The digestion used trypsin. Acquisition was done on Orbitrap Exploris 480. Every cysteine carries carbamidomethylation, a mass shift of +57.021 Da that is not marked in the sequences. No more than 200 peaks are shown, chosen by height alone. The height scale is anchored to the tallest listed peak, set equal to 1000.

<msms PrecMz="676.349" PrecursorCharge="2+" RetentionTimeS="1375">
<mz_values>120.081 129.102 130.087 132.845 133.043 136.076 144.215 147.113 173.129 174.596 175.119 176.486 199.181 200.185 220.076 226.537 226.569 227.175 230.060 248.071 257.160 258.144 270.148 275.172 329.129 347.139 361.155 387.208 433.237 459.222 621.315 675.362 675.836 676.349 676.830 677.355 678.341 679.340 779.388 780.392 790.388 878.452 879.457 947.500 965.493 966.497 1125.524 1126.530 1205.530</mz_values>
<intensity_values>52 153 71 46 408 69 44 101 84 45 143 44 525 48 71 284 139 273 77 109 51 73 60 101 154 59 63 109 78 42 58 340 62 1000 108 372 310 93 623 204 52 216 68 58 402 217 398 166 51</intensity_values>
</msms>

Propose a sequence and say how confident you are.
- ILCSVTGSTSAQK | 99%

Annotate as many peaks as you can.
129.102 y1-H2O; 130.087 y1-NH3; 133.043 imm(C(cam)); 147.113 y1; 199.181 a2; 200.185 a2 iso1; 220.076 CS-CO internal; 227.175 b2; 230.060 CS-H2O internal; 248.071 CS internal; 257.160 y2-H2O; 258.144 y2-NH3; 275.172 y2; 329.129 CSV-H2O internal; 347.139 CSV internal; 361.155 LCS internal; 387.208 b3; 433.237 y4; 621.315 y6; 676.349 precursor^2; 678.341 y7; 679.340 y7 iso1; 779.388 y8; 780.392 y8 iso1; 878.452 y9; 879.457 y9 iso1; 965.493 y10; 966.497 y10 iso1; 1125.524 y11; 1126.530 y11 iso1